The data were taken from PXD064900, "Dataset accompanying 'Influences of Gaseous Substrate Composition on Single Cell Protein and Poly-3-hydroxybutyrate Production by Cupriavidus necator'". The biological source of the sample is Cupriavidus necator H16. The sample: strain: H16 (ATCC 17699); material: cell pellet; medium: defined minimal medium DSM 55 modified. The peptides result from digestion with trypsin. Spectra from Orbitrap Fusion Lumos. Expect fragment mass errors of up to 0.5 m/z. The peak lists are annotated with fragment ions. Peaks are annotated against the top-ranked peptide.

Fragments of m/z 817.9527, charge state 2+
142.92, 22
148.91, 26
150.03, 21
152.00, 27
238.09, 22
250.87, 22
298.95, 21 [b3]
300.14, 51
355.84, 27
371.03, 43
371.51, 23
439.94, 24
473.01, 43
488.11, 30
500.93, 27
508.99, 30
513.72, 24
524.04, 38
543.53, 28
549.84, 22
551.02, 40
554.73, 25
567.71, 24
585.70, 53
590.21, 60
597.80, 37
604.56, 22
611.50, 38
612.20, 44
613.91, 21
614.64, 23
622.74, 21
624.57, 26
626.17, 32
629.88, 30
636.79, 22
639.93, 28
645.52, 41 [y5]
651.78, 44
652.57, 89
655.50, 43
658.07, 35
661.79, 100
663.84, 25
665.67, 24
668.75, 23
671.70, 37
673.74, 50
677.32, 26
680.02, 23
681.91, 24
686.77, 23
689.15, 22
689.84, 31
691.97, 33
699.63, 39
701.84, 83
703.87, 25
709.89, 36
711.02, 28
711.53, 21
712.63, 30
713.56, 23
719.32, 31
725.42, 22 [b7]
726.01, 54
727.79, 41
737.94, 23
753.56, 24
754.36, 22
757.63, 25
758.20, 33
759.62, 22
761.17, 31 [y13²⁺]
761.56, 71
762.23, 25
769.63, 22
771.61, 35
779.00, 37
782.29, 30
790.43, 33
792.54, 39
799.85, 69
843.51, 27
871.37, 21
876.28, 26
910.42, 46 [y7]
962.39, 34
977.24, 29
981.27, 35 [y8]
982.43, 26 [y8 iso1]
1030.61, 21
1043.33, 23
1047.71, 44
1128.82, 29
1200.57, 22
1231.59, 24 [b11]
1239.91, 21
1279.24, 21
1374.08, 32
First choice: NALLELAHQLQQTR, 45%; or NALIELAHQLQQTR, 45%